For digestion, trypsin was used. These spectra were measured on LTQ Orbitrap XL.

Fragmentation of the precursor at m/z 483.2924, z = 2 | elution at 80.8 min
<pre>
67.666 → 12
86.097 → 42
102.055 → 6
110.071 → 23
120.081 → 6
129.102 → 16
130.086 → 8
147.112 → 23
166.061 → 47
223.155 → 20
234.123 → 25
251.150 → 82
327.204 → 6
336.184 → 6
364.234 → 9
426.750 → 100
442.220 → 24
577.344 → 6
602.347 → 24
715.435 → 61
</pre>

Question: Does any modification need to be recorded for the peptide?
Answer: No, none to report.

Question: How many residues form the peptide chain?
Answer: 8 residues.

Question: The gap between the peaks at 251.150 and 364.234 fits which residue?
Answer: Taking the difference yields 113.084, in agreement with leucine or isoleucine (L/I), residue mass 113.084.

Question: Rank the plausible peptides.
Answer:
- IHIVNLEK (confident)

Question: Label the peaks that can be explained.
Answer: 426.750 y7^2 | 251.150 b2 | 715.435 y6 | 86.097 immonium L/I | 602.347 y5 | 110.071 immonium H | 147.112 y1 | 223.155 a2 | 129.102 y1-18 | 364.234 b3 | 130.086 y1-17 | 577.344 b5 | 102.055 immonium E | 327.204 int(IVN)

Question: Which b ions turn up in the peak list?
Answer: b2, b3 and b5.

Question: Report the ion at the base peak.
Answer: The ion at m/z 426.750 is y7^2, corresponding to the last 7 residues (HIVNLEK), charge 2+.

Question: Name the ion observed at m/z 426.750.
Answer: That's y7^2 at m/z 426.750, in other words the last 7 residues (HIVNLEK), charge 2+.